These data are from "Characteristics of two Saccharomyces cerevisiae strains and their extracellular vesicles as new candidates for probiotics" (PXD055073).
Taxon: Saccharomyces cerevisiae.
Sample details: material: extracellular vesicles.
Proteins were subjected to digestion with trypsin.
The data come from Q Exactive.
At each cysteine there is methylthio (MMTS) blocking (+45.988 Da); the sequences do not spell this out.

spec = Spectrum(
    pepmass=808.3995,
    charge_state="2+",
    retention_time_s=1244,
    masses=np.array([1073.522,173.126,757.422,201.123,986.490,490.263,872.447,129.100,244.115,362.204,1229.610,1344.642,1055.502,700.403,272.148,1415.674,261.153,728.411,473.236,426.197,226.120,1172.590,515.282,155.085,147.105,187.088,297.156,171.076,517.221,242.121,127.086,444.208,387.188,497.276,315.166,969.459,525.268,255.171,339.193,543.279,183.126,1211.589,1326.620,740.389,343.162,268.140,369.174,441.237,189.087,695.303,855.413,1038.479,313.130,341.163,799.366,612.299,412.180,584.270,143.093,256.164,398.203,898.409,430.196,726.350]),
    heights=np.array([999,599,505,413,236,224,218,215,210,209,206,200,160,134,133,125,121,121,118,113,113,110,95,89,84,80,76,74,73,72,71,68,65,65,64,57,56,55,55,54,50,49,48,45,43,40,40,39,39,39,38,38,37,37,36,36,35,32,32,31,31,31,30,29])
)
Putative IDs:
1. SLADGVSNDGPIQTNK, probability 0.99
PTMs: none
Calculated mass: 1614.7849 Da
Matched intensity: 71%
Backbone bonds with an ion: 12 of 15
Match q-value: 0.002
Protein: Glucan endo-1,3-beta-D-glucosidase 1 (DSE4, P53753)
Protein positions: 423-438
Neutral mass: 1614.784 Da
Fragment ions: 1073.52 y_10, 173.13 a_2, 757.42 y_7, 201.12 b_2, 986.49 y_9, 490.26 y_4, 872.45 y_8, 362.20 y_3, 1229.61 y_12, 1344.64 y_13, 1055.50 y_10-H2O, 700.40 y_6, 1415.67 y_14, 261.15 y_2, 473.24 y_4-NH3, 426.20 b_5-H2O, 1172.59 y_11, 515.28 a_6, 444.21 b_5, 387.19 b_4, 969.46 y_9-NH3, 525.27 b_6-H2O, 543.28 b_6, 1211.59 y_12-H2O, 1326.62 y_13-H2O, 740.39 y_7-NH3, 343.16 int ADGV, 369.17 b_4-H2O, 855.41 y_8-NH3, 612.30 b_7-H2O, 726.35 b_8-H2O